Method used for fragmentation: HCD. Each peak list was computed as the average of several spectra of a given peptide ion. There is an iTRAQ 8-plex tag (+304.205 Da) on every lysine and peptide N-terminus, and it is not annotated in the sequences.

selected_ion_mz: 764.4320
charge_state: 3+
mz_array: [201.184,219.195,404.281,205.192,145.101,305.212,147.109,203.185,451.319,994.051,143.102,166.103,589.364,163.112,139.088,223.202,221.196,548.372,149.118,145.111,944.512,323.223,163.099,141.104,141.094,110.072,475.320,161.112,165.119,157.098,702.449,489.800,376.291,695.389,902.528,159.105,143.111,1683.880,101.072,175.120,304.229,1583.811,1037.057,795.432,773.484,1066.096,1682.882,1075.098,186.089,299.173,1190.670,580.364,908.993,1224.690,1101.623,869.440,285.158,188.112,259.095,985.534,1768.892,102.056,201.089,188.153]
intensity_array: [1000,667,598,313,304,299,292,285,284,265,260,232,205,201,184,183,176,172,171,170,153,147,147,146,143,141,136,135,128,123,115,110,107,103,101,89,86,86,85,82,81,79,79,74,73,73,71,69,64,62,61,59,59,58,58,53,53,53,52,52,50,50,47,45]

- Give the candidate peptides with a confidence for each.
  - VANLAEAQPDREIEK, 99%

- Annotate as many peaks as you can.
  101.072: immonium Q, 102.056: immonium E, 299.173: int(ANL), 305.212: tag ion, 376.291: a(1), 404.281: b(1), 451.319: y(1), 475.320: b(2), 489.800: y(5)(2+), 580.364: y(2), 589.364: b(3), 695.389: y(9)(2+), 702.449: b(4), 773.484: b(5), 795.432: y(11)(2+), 902.528: b(6), 908.993: y(13)(2+), 944.512: y(14)(2+), 1101.623: b(8), 1190.670: y(7)